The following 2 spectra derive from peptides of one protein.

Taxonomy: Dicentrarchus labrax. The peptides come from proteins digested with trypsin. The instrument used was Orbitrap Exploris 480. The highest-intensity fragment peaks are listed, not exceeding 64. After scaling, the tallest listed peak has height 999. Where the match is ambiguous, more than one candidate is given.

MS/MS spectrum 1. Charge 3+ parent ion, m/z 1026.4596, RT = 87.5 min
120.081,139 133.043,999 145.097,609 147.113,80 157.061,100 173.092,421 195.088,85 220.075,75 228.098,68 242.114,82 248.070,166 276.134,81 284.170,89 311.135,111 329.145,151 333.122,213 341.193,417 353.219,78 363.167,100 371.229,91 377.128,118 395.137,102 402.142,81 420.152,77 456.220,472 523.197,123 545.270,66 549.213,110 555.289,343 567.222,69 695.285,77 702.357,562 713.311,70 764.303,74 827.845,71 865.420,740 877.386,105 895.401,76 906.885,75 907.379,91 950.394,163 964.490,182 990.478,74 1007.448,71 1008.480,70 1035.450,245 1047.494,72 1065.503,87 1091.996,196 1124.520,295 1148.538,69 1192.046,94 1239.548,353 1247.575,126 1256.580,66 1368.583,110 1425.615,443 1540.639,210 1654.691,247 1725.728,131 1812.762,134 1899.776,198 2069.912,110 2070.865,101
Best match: TAC[+57.0215]SFQSLLGLSSANDGEDC[+57.0215]VYFVDGHK [firm]
Fragment assignments:
mz,ion
120.081,imm F
133.043,imm C(cam)
145.097,a2
147.113,y1
173.092,b2
195.088,internal GH
220.075,internal C[+57.0215]S-CO
248.070,internal C[+57.0215]S
276.134,internal FQ
284.170,y2
333.122,b3
341.193,y3
363.167,internal SFQ
371.229,internal SLLG
377.128,internal C[+57.0215]SF-H2O
395.137,internal C[+57.0215]SF
402.142,b4-H2O
420.152,b4
456.220,y4
523.197,internal C[+57.0215]SFQ
549.213,b5-H2O
555.289,y5
567.222,b5
695.285,b6
702.357,y6
713.311,y12++
764.303,b7-H2O
827.845,y14++
865.420,y7
877.386,b8-H2O
895.401,b8
906.885,y16++
907.379,y16++ 13C
950.394,y17++
964.490,y8
990.478,b9-H2O
1008.480,b9
1035.450,y19++
1047.494,b10-H2O
1065.503,b10
1091.996,y20++
1124.520,y9
1148.538,y21++
1192.046,y22++
1239.548,y10
1247.575,y23-NH3++
1368.583,y11
1425.615,y12
1540.639,y13
1654.691,y14
1725.728,y15
1812.762,y16
1899.776,y17
2069.912,y19

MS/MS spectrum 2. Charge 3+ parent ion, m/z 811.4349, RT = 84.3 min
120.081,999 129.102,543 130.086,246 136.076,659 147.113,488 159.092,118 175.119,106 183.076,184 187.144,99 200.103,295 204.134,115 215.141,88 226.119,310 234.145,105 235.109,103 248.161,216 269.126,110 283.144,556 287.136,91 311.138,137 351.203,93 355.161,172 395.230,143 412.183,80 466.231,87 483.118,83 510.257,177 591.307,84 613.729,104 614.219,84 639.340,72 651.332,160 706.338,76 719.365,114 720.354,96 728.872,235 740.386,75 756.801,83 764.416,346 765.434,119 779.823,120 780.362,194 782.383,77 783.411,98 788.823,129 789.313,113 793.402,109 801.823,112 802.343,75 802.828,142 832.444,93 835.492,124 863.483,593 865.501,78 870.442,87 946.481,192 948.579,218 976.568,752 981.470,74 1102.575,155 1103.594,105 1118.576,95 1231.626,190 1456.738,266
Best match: RSYMLLVLPQEGVNIQDIESK [firm]
Fragment assignments:
mz,ion
129.102,y1-H2O
130.086,y1-NH3
136.076,imm Y
147.113,y1
234.145,y2
355.161,internal PQE
412.183,internal PQEG
591.307,y5
651.332,b5
719.365,y6
720.354,y13-NH3++
728.872,y13++
764.416,b6
832.444,y7
835.492,a7
863.483,b7
946.481,y8
948.579,a8
976.568,b8
1102.575,y10
1231.626,y11
1456.738,y13

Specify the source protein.
Angiotensinogen (agt, A0A8C4E112).

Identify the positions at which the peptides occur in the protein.
TACSFQSLLGLSSANDGEDCVYFVDGHK (134-161), RSYMLLVLPQEGVNIQDIESK (316-336).

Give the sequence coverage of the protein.
They cover 11% of the protein, 49 of its 462 residues.